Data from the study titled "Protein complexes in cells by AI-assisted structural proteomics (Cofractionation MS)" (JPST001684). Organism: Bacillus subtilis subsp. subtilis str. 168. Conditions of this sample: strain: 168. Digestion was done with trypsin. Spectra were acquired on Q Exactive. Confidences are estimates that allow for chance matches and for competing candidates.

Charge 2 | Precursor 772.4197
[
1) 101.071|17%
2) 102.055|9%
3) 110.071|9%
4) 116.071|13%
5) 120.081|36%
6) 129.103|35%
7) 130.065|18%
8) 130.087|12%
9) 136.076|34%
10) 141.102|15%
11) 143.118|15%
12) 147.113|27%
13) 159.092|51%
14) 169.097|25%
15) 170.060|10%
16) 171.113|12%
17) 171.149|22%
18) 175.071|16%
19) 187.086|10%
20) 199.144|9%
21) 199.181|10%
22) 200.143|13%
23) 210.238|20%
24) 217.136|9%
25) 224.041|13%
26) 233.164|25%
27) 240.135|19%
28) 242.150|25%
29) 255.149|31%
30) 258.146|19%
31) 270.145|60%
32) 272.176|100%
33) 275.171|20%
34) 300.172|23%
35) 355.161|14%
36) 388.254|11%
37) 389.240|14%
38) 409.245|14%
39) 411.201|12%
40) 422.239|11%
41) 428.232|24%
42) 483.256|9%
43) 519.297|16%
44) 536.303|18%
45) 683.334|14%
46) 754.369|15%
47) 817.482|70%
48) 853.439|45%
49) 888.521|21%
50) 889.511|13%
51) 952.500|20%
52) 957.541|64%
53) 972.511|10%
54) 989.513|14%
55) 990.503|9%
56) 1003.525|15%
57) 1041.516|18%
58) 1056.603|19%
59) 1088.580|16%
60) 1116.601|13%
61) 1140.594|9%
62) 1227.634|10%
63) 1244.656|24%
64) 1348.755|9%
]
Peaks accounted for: 101.071 Q immonium, 129.103 y_1-H2O, 130.087 y_1-NH3, 147.113 y_1, 159.092 W immonium, 258.146 y_2-NH3, 272.176 a_2, 275.171 y_2, 300.172 b_2, 388.254 y_3, 411.201 b_3-NH3, 428.232 b_3, 519.297 y_4, 1003.525 y_8, 1116.601 y_9, 1227.634 y_10-NH3, 1244.656 y_10
Best hit: WIQLNNE(me)IMIQK
Chance of being right: 85%
Close rivals: none of these (prob. 15%)
Molecular formula: C70H114N18O19S; Monoisotopic mass: 1542.8228 Da; Mass error: +1.3 ppm; Bonds covered: 7 of 11; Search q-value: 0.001; From protein: Ribonucleoside-diphosphate reductase subunit alpha (nrdE, P50620); Measured neutral mass: 1542.825 Da; Order not fixed by the main ion series: W1-I2, N5-I8